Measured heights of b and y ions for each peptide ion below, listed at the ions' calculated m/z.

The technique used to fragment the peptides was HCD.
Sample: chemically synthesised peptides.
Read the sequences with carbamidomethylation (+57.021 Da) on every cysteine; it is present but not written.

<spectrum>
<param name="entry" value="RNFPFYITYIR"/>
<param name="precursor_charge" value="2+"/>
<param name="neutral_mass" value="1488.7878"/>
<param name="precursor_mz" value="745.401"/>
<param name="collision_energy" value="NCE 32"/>
<productMz>175.119 271.151 288.203 413.206 418.220 451.266 469.748 520.272 536.795 552.314 662.341 665.398 825.404 828.461 938.488 975.530 1039.536 1072.583 1202.599 1219.651 1315.683 1333.694</productMz>
<intensity>100 13 9 8 19 8 7 16 8 9 21 8 31 13 23 8 31 62 37 32 33 52</intensity>
<annotation>"y1" "b2" "y2" "b6^2" "b3" "y3" "b7^2" "b8^2" "y8^2" "y4" "b5" "y5" "b6" "y6" "b7" "y7" "b8" "y8" "b9" "y9" "b10" "y10"</annotation>
</spectrum>

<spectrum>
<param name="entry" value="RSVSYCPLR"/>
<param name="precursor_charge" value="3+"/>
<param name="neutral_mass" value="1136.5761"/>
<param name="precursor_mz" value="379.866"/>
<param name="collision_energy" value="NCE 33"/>
<productMz>175.119 193.132 244.140 273.147 288.203 343.209 385.256 430.241 545.286 593.304 708.350 753.335</productMz>
<intensity>57 6 5 2 12 13 100 56 21 30 4 1</intensity>
<annotation>"y1" "y3^2" "b2" "y4^2" "y2" "b3" "y3" "b4" "y4" "b5" "y5" "b6"</annotation>
</spectrum>

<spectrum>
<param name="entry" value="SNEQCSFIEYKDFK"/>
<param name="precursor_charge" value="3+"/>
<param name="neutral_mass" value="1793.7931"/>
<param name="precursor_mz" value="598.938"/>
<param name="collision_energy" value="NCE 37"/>
<productMz>147.113 202.082 294.181 331.125 350.687 409.208 415.208 471.750 537.303 545.284 588.800 668.816 700.366 706.246 829.409 942.493 1089.562 1176.594 1336.624</productMz>
<intensity>37 61 100 25 3 37 1 5 25 3 5 6 37 1 40 25 10 10 5</intensity>
<annotation>"y1" "b2" "y2" "b3" "y5^2" "y3" "y6^2" "y7^2" "y4" "y8^2" "y9^2" "y10^2" "y5" "b6" "y6" "y7" "y8" "y9" "y10"</annotation>
</spectrum>

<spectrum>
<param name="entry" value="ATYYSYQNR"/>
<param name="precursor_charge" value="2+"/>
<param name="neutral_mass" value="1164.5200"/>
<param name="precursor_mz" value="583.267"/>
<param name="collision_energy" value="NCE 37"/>
<productMz>173.092 175.119 289.162 336.155 417.220 580.284 667.316 830.379 993.442 1094.490</productMz>
<intensity>10 12 6 1 10 22 100 84 38 2</intensity>
<annotation>"b2" "y1" "y2" "b3" "y3" "y4" "y5" "y6" "y7" "y8"</annotation>
</spectrum>

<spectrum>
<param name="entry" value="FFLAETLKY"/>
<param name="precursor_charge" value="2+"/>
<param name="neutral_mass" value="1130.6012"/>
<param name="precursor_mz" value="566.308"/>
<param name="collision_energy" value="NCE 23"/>
<productMz>182.081 295.144 310.176 408.228 419.239 423.260 475.771 479.265 492.774 524.308 608.308 653.350 709.356 724.388 822.440 837.472 950.535 984.540</productMz>
<intensity>19 85 12 21 6 3 5 6 4 8 4 17 4 47 9 100 6 10</intensity>
<annotation>"y1" "b2" "y2" "b3" "y7^2" "y3" "b8^2" "b4" "y8^2" "y4" "b5" "y5" "b6" "y6" "b7" "y7" "b8" "y8"</annotation>
</spectrum>

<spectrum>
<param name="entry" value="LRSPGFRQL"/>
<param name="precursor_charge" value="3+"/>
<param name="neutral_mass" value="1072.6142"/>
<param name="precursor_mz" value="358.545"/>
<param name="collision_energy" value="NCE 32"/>
<productMz>132.102 260.160 270.192 357.224 407.738 416.262 471.767 480.772 511.299 563.330 620.352 658.367</productMz>
<intensity>35 5 29 43 19 26 7 6 22 28 100 5</intensity>
<annotation>"y1" "y2" "b2" "b3" "b7^2" "y3" "b8^2" "y8^2" "b5" "y4" "y5" "b6"</annotation>
</spectrum>